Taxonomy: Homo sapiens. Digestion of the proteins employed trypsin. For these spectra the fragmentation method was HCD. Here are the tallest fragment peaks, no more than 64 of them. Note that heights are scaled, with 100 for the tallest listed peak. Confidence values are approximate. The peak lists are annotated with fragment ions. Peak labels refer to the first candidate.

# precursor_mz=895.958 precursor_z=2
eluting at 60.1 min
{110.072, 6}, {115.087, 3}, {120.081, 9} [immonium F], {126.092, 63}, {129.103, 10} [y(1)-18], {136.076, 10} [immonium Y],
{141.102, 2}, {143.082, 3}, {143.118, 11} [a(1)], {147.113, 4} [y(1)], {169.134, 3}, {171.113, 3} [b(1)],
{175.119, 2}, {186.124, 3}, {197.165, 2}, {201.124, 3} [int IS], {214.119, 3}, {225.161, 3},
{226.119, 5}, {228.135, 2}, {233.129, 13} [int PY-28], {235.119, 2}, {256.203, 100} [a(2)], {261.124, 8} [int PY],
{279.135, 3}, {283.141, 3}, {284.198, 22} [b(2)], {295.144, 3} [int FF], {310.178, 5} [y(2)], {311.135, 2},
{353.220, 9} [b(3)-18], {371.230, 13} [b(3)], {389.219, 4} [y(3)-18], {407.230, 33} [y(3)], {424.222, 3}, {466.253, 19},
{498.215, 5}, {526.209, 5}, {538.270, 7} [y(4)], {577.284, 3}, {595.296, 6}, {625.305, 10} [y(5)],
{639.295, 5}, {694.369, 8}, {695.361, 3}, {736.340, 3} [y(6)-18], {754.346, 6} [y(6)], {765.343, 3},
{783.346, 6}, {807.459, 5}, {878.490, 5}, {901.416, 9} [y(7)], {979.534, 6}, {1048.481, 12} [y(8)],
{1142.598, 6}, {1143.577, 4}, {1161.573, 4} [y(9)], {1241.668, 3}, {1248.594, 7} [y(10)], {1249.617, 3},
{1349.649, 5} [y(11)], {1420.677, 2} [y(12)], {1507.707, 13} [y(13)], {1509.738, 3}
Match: [Acetyl]-KISATSIFFESMPYK
Match probability: 90%
Other possibilities: K[Acetyl]ISATSIFFESMPYK, probability 5%
Mods: acetylation on the N-terminus; Elemental formula: C84H127N17O24S; Calculated mass: 1789.8961 Da; Explained intensity: 61%; Bond coverage: 14 of 14; Neutral mass: 1789.901 Da